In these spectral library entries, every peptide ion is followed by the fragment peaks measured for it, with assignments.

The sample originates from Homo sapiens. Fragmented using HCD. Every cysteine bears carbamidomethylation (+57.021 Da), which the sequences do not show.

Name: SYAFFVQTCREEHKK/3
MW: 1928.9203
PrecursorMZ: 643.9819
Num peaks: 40
101.0713 2 imm. Q
110.0719 7 imm. H
120.0813 12 imm. F
129.1027 14 y1-18
130.0867 2 y1-17
136.0762 21 imm. Y
147.1131 4 y1
175.1190 3
178.0865 4
191.1181 5 internal-AF-28
207.1134 2
219.1128 3 internal-AF
223.1082 100 a2
251.1031 42 b2
275.2078 6 y2
322.1402 20 b3
366.1825 3 internal-AFF
412.2673 4 y3
469.2126 2 b4
485.5815 2
544.2685 3 y8^2
584.7847 3
585.2996 2
600.3077 2
608.2966 6 y9^2
657.8333 13 y10^2
658.3331 14 y10^2 M+1
658.8262 11
722.8609 3 y11-17^2
731.3694 35 y11^2
733.3563 3
767.3708 11
776.3757 4
804.9030 39 y12^2
815.3978 3
831.4186 5 y13-18^2
832.4174 5
840.4213 67 y13^2
840.9219 79 y13^2 M+1
1087.5232 2 y8
How sure: 99%